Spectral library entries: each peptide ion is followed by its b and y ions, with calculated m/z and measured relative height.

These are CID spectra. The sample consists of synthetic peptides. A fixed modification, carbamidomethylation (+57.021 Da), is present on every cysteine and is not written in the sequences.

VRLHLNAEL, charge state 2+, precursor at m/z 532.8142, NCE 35
256.177;20 = b2
261.145;10 = y2
332.182;10 = y3
367.227;110 = b6 2+
369.261;10 = b3
402.746;200 = b7 2+
446.225;20 = y4
467.267;1000 = b8 2+
506.320;80 = b4
559.309;20 = y5
619.404;120 = b5
696.367;10 = y6
733.447;50 = b6
804.484;70 = b7
809.452;20 = y7

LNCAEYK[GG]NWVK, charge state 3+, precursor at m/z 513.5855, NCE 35
147.113;20 = y1
228.134;130 = b2
246.181;60 = y2
273.655;40 = y4 2+
388.165;60 = b3
394.724;150 = y5 2+
432.261;80 = y3
459.202;60 = b4
476.256;610 = y6 2+
497.227;120 = b7 2+
540.777;80 = y7 2+
546.303;250 = y4
554.248;70 = b8 2+
576.296;200 = y8 2+
588.245;110 = b5
647.288;180 = b9 2+
656.311;690 = y9 2+
696.822;110 = b10 2+
713.333;1000 = y10 2+
751.308;50 = b6
788.441;60 = y5
951.505;40 = y6
993.446;10 = b7
1080.547;20 = y7

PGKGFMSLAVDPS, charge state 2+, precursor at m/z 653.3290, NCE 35
203.103;200 = y2
283.176;20 = b3
318.130;80 = y3
445.234;20 = b9 2+
487.266;20 = b5
488.235;40 = y5
494.768;10 = b10 2+
552.281;240 = b11 2+
600.808;110 = b12 2+
601.319;100 = y6
618.307;50 = b6
688.351;20 = y7
705.339;30 = b7
818.423;100 = b8
819.392;40 = y8
889.460;60 = b9
988.528;220 = b10
1103.555;1000 = b11

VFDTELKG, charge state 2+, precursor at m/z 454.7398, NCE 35
204.134;40 = y2
247.144;280 = b2
317.218;90 = y3
362.171;70 = b3
405.206;20 = y7 2+
417.224;140 = b7 2+
446.261;260 = y4
463.219;20 = b4
547.309;110 = y5
592.261;50 = b5
662.336;1000 = y6
705.345;100 = b6
809.404;130 = y7

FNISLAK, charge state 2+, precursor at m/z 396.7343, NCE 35
147.113;70 = y1
218.150;290 = y2
262.119;590 = b2
331.234;120 = y3
375.203;100 = b3
418.266;430 = y4
462.235;50 = b4
531.350;1000 = y5
575.319;100 = b5
645.393;260 = y6
646.356;110 = b6

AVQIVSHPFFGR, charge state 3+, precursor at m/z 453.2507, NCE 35
171.113;90 = b2
299.171;110 = b3
312.169;30 = y5 2+
380.698;70 = y6 2+
412.255;60 = b4
424.214;140 = y7 2+
473.748;240 = y8 2+
511.324;40 = b5
530.290;340 = y9 2+
594.320;1000 = y10 2+
598.356;30 = b6
623.330;20 = y5

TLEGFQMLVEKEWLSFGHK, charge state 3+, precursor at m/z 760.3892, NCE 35
344.182;20 = b3
575.294;40 = y5
630.822;30 = y10 2+
680.356;30 = y11 2+
688.378;30 = y6
703.355;20 = b12 2+
736.898;10 = y12 2+
802.419;30 = y13 2+
852.937;10 = b14 2+
866.448;70 = y14 2+
874.457;20 = y7
939.982;50 = y15 2+
968.493;370 = y16 2+
969.987;150 = b16 2+
1003.500;10 = y8
1019.523;10 = b9
1033.014;1000 = y17 2+
1067.027;10 = b18 2+
1089.556;20 = y18 2+

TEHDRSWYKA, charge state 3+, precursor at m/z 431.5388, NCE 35
218.150;20 = y2
231.098;170 = b2
320.146;20 = b5 2+
327.666;10 = y5 2+
363.662;10 = b6 2+
368.156;50 = b3
381.213;30 = y3
405.716;110 = y6 2+
456.702;50 = b7 2+
463.230;180 = y7 2+
483.183;50 = b4
531.759;1000 = y8 2+
538.233;170 = b8 2+
567.293;20 = y4
596.281;120 = y9 2+
602.281;100 = b9 2+
654.325;10 = y5
810.426;10 = y6
912.396;20 = b7
1075.459;20 = b8

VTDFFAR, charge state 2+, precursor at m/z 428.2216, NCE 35
175.119;30 = y1
201.123;330 = b2
246.156;50 = y2
316.150;60 = b3
378.687;30 = y6 2+
393.224;150 = y3
463.219;50 = b4
540.293;170 = y4
610.287;20 = b5
655.320;1000 = y5
681.324;20 = b6
756.367;170 = y6

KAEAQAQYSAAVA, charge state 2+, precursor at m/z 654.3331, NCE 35
329.182;20 = b3
400.219;20 = b4
418.230;10 = y5
489.238;10 = b9 2+
524.757;30 = b10 2+
528.278;50 = b5
560.275;470 = b11 2+
581.293;30 = y6
599.315;50 = b6
609.809;1000 = b12 2+
727.373;40 = b7
780.389;30 = y8
890.437;40 = b8
977.469;20 = b9
1048.506;30 = b10
1119.543;100 = b11
1179.564;20 = y12

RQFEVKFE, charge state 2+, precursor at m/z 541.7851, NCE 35
285.167;10 = b2
295.129;460 = y2
394.724;10 = b6 2+
423.224;140 = y3
432.235;40 = b3
468.259;960 = b7 2+
522.292;140 = y4
561.278;320 = b4
660.346;480 = b5
788.441;1000 = b6
935.510;10 = b7